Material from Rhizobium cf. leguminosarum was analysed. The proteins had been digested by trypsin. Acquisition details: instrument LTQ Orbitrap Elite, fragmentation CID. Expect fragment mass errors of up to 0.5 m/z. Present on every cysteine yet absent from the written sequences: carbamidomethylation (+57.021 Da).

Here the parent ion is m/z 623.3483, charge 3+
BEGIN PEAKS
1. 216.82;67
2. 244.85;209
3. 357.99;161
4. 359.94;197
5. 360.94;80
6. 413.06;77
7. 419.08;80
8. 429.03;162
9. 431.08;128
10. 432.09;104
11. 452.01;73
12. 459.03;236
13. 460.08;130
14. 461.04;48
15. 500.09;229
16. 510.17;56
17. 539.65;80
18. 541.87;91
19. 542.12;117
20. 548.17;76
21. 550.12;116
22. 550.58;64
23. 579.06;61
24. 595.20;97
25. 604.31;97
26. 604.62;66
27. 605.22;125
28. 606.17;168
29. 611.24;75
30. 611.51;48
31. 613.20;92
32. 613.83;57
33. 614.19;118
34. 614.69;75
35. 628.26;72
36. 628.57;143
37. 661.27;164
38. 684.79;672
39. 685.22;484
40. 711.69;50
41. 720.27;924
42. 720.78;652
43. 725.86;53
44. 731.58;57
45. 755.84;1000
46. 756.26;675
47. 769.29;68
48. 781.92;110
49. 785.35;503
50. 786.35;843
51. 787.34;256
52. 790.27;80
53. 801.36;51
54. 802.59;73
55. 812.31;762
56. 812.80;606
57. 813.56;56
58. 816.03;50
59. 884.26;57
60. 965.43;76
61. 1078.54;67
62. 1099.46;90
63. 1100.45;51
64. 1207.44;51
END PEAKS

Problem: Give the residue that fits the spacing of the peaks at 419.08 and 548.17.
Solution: A difference of 129.09 is observed; it matches glutamate (E), residue mass 129.04.

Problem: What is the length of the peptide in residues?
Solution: Peptide length = 16 residues.

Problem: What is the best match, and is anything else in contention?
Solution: DELAAIRPVIEIELMR
Confidence in the match: 99%

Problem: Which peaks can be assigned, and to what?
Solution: 244.85 -> b2 | 357.99 -> b3 | 419.08 -> y3 | 429.03 -> b4 | 452.01 -> y7++ | 500.09 -> b5 | 539.65 -> b10++ | 541.87 -> y14+++ or y9-NH3++ | 548.17 -> y4 | 550.12 -> y9++ | 595.20 -> b6-H2O or b11-H2O++ | 604.31 -> b11++ | 613.20 -> b6 | 628.57 -> y10++ | 661.27 -> y5 | 684.79 -> y11++ | 720.27 -> y12++ | 755.84 -> y13++ | 769.29 -> b7 | 781.92 -> b14++ | 790.27 -> y6 | 812.31 -> y14++ | 965.43 -> b9 | 1078.54 -> b10 | 1099.46 -> y9 | 1100.45 -> y9 isotope | 1207.44 -> b11

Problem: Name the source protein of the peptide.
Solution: FAD-binding protein (GR204_13945, A0A6P0B6N5, Rhizobium leguminosarum), residues 441 to 456 (shared; other genes: 1).

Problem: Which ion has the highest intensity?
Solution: Assignment for m/z 755.84: y13++, i.e. the last 13 residues (AAIRPVIEIELMR), charge 2+.

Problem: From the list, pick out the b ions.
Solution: b2, b3, b4, b5, b6, b7, b9, b10, b11 and b14.

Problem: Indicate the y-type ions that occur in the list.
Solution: y3, y4, y5, y6, y7, y9, y10, y11, y12, y13 and y14.